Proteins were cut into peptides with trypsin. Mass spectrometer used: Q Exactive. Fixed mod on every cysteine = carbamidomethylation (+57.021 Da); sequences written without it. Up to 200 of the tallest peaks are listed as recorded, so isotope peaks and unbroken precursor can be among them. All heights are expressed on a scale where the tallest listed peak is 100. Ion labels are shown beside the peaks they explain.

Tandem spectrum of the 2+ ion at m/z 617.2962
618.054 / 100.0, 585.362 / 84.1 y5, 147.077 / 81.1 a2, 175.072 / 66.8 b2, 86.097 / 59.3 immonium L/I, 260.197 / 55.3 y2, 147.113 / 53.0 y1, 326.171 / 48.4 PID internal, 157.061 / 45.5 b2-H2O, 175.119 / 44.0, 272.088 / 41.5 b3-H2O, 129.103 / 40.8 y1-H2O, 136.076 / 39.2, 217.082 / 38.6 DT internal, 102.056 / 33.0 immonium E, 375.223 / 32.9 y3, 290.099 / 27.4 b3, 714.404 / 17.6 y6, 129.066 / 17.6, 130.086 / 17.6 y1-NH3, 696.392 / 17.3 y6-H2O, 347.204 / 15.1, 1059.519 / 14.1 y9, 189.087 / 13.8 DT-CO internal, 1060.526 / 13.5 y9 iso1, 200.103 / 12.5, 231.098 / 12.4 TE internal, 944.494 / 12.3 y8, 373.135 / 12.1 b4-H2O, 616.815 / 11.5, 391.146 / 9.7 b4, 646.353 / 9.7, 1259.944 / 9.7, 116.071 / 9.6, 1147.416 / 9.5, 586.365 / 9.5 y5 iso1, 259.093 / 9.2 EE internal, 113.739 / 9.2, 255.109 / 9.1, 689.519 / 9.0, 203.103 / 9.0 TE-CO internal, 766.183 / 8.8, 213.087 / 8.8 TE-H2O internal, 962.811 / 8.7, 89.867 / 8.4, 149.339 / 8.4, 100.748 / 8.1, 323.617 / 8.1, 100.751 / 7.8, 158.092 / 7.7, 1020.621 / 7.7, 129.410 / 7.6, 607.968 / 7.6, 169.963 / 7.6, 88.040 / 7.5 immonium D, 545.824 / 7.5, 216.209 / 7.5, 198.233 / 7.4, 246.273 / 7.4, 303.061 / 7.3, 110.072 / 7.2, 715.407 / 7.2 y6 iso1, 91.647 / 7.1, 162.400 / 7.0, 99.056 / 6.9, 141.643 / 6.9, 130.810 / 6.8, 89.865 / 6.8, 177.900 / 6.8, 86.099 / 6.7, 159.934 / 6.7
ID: SSDTEEPIDLK (prob. 99%)
Elemental formula: C51H84N12O23
Calculated monoisotopic mass: 1232.5772 Da
Observed mass: 1232.578 Da
Peptide ends: one end was not made by the enzyme